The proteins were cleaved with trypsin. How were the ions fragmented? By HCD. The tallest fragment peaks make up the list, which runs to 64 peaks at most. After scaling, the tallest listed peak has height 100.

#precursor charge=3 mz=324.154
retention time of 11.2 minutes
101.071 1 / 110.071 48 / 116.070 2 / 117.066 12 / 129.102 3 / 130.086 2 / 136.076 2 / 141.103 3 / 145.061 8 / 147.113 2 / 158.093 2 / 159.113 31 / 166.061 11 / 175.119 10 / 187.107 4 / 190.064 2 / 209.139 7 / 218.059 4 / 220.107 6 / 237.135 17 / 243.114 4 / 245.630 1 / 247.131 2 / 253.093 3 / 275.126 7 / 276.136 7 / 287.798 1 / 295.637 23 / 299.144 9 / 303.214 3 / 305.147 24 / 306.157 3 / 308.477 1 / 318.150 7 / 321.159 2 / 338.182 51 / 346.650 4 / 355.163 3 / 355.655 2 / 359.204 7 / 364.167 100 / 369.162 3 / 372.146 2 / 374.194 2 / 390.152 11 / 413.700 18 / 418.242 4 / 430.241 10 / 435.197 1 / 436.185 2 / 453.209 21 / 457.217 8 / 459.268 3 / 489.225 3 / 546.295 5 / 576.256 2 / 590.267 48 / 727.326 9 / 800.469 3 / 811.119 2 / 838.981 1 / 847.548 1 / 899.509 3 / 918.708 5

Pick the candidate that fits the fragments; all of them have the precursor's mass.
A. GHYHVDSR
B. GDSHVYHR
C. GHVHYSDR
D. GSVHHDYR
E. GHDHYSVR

Answer: D
A count of matched b and y ions gives 3 for A, 2 for B, 2 for C, 10 for D and 2 for E.

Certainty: near certain, 99%
Ions assigned: 110.071 immonium H, 117.066 a2, 136.076 immonium Y, 145.061 b2, 158.093 y1-17, 159.113 int SV-28, 175.119 y1, 187.107 int SV, 209.139 int VH-28, 237.135 int VH, 243.114 y5(3+), 247.131 int HH-28, 253.093 int HD, 275.126 int HH, 276.136 y6(3+), 295.637 y4(2+), 305.147 y7(3+), 318.150 precursor-18(3+), 321.159 y2-17, 338.182 y2, 355.163 y5-18(2+), 355.655 y5-17(2+), 364.167 y5(2+), 374.194 int VHH, 390.152 int HHD, 413.700 y6(2+), 435.197 y3-18, 436.185 y3-17, 453.209 y3, 457.217 y7(2+), 590.267 y4, 727.326 y5